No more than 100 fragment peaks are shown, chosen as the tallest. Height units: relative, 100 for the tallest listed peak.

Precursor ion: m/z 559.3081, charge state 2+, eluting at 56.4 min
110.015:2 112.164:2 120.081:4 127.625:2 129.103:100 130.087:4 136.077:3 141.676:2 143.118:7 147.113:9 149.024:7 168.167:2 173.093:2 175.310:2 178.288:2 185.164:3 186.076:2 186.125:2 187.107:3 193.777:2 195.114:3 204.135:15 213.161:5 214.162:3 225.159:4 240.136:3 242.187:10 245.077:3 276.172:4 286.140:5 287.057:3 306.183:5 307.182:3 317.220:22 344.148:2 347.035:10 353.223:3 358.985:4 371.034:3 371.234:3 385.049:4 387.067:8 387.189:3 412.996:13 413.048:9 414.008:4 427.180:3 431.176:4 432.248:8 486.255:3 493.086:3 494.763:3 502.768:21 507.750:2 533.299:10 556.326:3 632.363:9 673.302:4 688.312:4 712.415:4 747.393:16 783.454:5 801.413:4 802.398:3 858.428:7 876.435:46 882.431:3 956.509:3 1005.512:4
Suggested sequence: LKEDVTDLGK
Chance of being right: 99%
Not ruled out: n/a
Chemical formula: C48H84N12O18; Precursor error: -0.9 ppm; Measured neutral mass: 1116.602 Da; Cleavage: one end was not made by the enzyme
Identified fragments: 129.103 (y1-H2O); 130.087 (y1-NH3); 147.113 (y1); 186.125 (y2-H2O); 187.107 (y2-NH3); 204.135 (y2); 225.159 (b2-NH3); 242.187 (b2); 245.077 (int. ED); 286.140 (int. DLG); 317.220 (y3); 344.148 (int. EDV); 353.223 (b3-H2O); 371.234 (b3); 387.189 (int. TDLG); 432.248 (y4); 486.255 (b4); 502.768 (y9^2); 533.299 (y5); 632.363 (y6); 747.393 (y7); 801.413 (b7); 858.428 (y8-H2O); 876.435 (y8)

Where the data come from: The origin of the sample is Arabidopsis thaliana. Two-week-old PRR9:PRR9-GFP seedlings, 5 h blue light; GFP-Trap immunoprecipitation, on-bead trypsin digestion; 20 cm EASY-Spray C18 nanoLC, 75 min gradient; Orbitrap Fusion Lumos DDA with HCD; Proteome Discoverer 2.4 with phosphorylation as variable modification. Conditions of this sample: genotype: PRR9:PRR9-GFP transgenic; material: seedlings; treatment: blue light 40 µmol m-2 s-1; time: 5 h blue light from ZT0 (ZT5); medium: MS medium with 3% sucrose; extract: GFP-Trap immunoprecipitation of PRR9-GFP, on-bead trypsin digest. Digest: trypsin. How were the spectra acquired? On Orbitrap Fusion Lumos, using HCD.